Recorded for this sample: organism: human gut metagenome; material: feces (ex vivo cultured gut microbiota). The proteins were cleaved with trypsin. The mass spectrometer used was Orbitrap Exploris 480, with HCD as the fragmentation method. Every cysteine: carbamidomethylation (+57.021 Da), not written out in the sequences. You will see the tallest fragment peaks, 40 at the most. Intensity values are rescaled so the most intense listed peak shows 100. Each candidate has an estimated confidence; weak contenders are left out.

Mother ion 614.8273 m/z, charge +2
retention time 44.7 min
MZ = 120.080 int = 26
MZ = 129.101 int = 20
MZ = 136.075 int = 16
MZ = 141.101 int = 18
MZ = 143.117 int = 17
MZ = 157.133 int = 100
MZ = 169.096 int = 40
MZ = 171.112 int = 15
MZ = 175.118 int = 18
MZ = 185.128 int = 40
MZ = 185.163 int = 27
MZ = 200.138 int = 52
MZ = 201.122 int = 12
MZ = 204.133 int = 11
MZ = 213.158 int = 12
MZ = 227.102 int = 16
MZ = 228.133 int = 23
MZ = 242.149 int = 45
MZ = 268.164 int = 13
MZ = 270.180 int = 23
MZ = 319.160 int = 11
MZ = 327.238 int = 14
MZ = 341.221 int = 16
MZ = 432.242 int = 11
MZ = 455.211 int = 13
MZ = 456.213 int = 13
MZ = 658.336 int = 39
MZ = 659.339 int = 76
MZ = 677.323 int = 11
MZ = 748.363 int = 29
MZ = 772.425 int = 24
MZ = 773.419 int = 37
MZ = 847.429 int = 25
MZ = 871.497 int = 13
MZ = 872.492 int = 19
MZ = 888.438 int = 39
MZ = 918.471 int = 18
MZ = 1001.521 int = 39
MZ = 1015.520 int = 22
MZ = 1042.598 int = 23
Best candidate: NLLDEAVELGR
ID confidence: 0.90
Modifications: none
Chemical formula: C52H89N15O19
Calculated mass: 1227.6459 Da
Explained intensity: 20%
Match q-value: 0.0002
Observed mass: 1227.640 Da
Order not fixed by the main ion series: N1-L2, E5-G10
Peak identities: 175.118: y(1), 200.138: a(2), 228.133: b(2), 773.419: y(7), 888.438: y(8), 1001.521: y(9)
Probable co-eluting peptide: VLPAVAMLEER (2+), giving 213.158: b(2), 677.323: y(5), 748.363: y(6), 847.429: y(7), 918.471: y(8), 1015.520: y(9)